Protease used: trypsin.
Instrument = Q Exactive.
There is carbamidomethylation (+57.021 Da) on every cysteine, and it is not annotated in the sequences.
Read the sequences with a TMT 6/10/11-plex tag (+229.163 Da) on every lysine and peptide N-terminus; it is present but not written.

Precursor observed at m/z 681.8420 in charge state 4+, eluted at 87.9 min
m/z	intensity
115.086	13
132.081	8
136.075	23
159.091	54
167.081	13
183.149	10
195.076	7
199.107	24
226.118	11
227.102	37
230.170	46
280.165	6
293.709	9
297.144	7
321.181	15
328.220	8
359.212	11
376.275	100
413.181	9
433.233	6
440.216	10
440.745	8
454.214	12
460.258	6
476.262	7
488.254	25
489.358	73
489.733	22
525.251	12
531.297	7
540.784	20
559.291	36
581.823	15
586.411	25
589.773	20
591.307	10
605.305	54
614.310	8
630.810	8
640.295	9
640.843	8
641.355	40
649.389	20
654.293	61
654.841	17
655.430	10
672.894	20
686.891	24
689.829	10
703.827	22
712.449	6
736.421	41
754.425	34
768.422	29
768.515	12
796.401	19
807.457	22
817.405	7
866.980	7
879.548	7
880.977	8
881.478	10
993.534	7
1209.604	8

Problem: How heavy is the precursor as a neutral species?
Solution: 2723.339 Da [(m/z − 1.00728) × 4].

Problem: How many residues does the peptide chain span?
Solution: It has 20 residues.

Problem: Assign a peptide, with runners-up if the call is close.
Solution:
1. DRAS(ph)PAAAEEVVPEWASCLK, 99%

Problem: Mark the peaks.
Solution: 376.275: y1, 489.358: y2, 654.293: b10++, 159.091: immonium W, 605.305: b10-H3PO4++, 230.170: cleaved tag, 736.421: y4, 641.355: b4-H3PO4, 227.102: int PE, 199.107: int PE-CO, 489.733: b7++, 807.457: y5, 703.827: b11++, 649.389: y3, 589.773: b9++, 540.784: b9-H3PO4++, 654.841: b11-H3PO4++, 321.181: b4-H3PO4++, 454.214: b6++, 525.251: b8++, 440.216: int PAAAE, 413.181: int PEW, 440.745: b7-H3PO4++, 1209.604: b10-H3PO4, 993.534: y6, 476.262: b8-H3PO4++

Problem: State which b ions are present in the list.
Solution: b6, b7, b8, b9, b10 and b11.

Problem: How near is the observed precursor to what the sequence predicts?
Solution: Error in ppm: -0.2 (calculated m/z 681.8422).